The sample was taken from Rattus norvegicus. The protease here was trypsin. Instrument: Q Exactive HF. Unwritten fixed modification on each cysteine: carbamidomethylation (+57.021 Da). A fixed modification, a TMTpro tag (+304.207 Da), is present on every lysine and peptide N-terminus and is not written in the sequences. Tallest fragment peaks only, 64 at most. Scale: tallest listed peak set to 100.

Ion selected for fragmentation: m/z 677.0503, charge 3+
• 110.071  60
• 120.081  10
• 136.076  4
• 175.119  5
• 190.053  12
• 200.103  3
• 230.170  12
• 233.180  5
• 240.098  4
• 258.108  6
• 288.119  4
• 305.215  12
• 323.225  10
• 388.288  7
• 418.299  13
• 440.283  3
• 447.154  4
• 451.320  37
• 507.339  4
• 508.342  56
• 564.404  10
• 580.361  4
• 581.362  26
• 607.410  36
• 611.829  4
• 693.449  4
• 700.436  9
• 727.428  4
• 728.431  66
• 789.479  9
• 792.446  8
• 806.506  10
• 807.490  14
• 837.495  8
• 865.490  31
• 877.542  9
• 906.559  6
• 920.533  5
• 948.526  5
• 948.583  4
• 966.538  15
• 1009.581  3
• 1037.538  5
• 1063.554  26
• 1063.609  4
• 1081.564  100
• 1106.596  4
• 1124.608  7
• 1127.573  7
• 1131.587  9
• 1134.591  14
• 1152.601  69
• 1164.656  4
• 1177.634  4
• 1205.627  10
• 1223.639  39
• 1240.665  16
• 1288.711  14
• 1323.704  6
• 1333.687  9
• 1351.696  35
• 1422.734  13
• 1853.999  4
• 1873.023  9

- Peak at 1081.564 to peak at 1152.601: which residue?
  The gap is 71.037, which matches alanine (A), residue mass 71.037.

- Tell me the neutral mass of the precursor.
  Subtract 1.00728 from the m/z and multiply the result by 3: 2028.129 Da.

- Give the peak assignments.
  immonium H at 110.07 | immonium F at 120.08 | immonium Y at 136.08 | AQ internal at 200.10 | DAA internal at 258.11 | TDA internal at 288.12 | cleaved tag at 305.22 | b(1) at 418.30 | y(1) at 451.32 | y(2) at 508.34 | b(2) at 581.36 | y(3) at 607.41 | a(3) at 700.44 | b(3) at 728.43 | y(5)-NH3 at 789.48 | y(5) at 806.51 | a(4) at 837.50 | b(4) at 865.49 | y(6) at 877.54 | b(5)-H2O at 948.53 | y(7) at 948.58 | b(5) at 966.54 | b(6)-H2O at 1063.55 | y(8) at 1063.61 | b(6) at 1081.56 | a(7) at 1124.61 | b(7)-H2O at 1134.59 | b(7) at 1152.60 | y(9) at 1164.66 | b(8)-H2O at 1205.63 | b(8) at 1223.64 | a(9) at 1323.70 | b(9)-H2O at 1333.69 | b(9) at 1351.70 | b(10) at 1422.73

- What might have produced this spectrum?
  LYFHTDAAQAVGK - 99%

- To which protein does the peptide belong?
  Cysteine desulfurase (Nfs1, Q99P39), residues 221 to 233.

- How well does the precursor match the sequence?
  Compared with the calculated m/z (677.0503), the error amounts to +0.1 ppm.